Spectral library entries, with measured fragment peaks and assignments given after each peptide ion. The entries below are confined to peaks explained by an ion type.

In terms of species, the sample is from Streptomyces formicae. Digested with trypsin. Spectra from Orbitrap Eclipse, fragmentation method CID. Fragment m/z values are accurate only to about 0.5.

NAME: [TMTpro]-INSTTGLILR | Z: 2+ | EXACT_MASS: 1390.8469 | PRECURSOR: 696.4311
m/z (Th) | Int. | Annotation
:--- | :--- | :---
271.14 | 611 | y2-NH3
390.29 | 2023 | a1
418.27 | 4222 | b1
430.68 | 1280 | y8²⁺
532.36 | 2023 | b2
571.38 | 1105 | y5
672.29 | 1259 | y6
687.38 | 5406 | parent-H2O²⁺
720.50 | 801 | b4
773.41 | 659 | y7
860.47 | 1690 | y8 or b6-H2O
878.48 | 2340 | b6
974.55 | 9999 | y9
975.42 | 2368 | y9 13C
991.54 | 3456 | b7
992.49 | 635 | b7 13C
1087.55 | 1096 | b8-NH3
1104.64 | 3544 | b8
1217.69 | 3937 | b9
1218.82 | 894 | b9 13C
$$$$
Estimated confidence: 99%

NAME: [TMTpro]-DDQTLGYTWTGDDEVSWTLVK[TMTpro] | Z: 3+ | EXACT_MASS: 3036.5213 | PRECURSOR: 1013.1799
m/z (Th) | Int. | Annotation
:--- | :--- | :---
451.36 | 4907 | y1
452.26 | 685 | y1 13C
550.44 | 7299 | y2
551.50 | 1020 | y2 13C
663.39 | 2344 | b3
664.34 | 693 | b3 13C
764.45 | 3303 | b4
877.54 | 3291 | b5
950.64 | 1922 | y5
951.39 | 1173 | b14²⁺
991.94 | 958 | b15-H2O²⁺
1037.65 | 2319 | y6
1097.55 | 3508 | b7
1098.50 | 2118 | b7 13C
1136.81 | 649 | y7
1188.04 | 1875 | b18²⁺ or y18²⁺
1198.67 | 1743 | b8
1235.56 | 9999 | b19-H2O²⁺
1244.56 | 756 | b19²⁺
1285.11 | 1296 | b20-H2O²⁺
1294.08 | 6493 | b20²⁺
1384.73 | 2575 | b9
1485.76 | 1241 | b10
$$$$
Estimated confidence: 99%

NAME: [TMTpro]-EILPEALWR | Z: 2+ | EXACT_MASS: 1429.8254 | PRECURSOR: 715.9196
m/z (Th) | Int. | Annotation
:--- | :--- | :---
344.12 | 1030 | y2-NH3
434.25 | 5917 | b1
545.29 | 9777 | y4
546.34 | 970 | y4 13C
547.27 | 3936 | b2
642.44 | 2294 | b3-H2O
657.30 | 1167 | y5-NH3
660.45 | 9999 | b3
706.96 | 4976 | parent-H2O²⁺
771.37 | 5982 | y6
884.48 | 3466 | y7
885.60 | 1062 | y7 13C
886.57 | 7687 | b5
957.57 | 3000 | b6
997.59 | 7136 | y8
998.45 | 2660 | y8 13C
1070.62 | 4657 | b7
1256.66 | 1991 | b8
$$$$
Estimated confidence: 99%

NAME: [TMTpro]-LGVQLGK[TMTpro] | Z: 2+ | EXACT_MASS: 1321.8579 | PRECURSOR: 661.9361
m/z (Th) | Int. | Annotation
:--- | :--- | :---
390.30 | 1251 | a1
418.29 | 5861 | b1
419.27 | 901 | b1 13C
451.28 | 1618 | y1
475.28 | 1374 | b2
508.31 | 5708 | y2
509.34 | 501 | y2 13C
546.34 | 784 | a3
574.40 | 5238 | b3
575.35 | 688 | b3 13C
621.35 | 2833 | y3
652.90 | 2748 | parent-H2O²⁺
702.45 | 3833 | b4
749.51 | 4122 | y4
815.52 | 4822 | b5
816.53 | 848 | b5 13C
848.54 | 1875 | y5
872.53 | 1461 | b6
905.58 | 9999 | y6
906.62 | 848 | y6 13C
$$$$
Estimated confidence: 99%

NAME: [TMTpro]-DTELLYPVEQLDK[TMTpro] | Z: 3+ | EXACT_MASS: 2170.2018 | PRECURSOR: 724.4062
m/z (Th) | Int. | Annotation
:--- | :--- | :---
451.32 | 1688 | y1
468.80 | 386 | y5²⁺
520.38 | 997 | b6²⁺
548.41 | 509 | y2-H2O
566.36 | 8305 | y2
566.83 | 5331 | y7²⁺
648.30 | 1006 | y8²⁺
679.47 | 1935 | y3
682.85 | 467 | b9²⁺
746.86 | 775 | b10²⁺
763.46 | 862 | b4
803.41 | 7529 | b11²⁺
807.47 | 1114 | y4
876.50 | 3217 | b5 or y12²⁺
936.44 | 431 | y5
1039.57 | 9999 | b6
1040.55 | 2710 | b6 13C
1132.61 | 1938 | y7
1133.61 | 402 | y7 13C
1235.65 | 639 | b8
1236.60 | 292 | b8 13C
1364.76 | 382 | b9
$$$$
Estimated confidence: 99%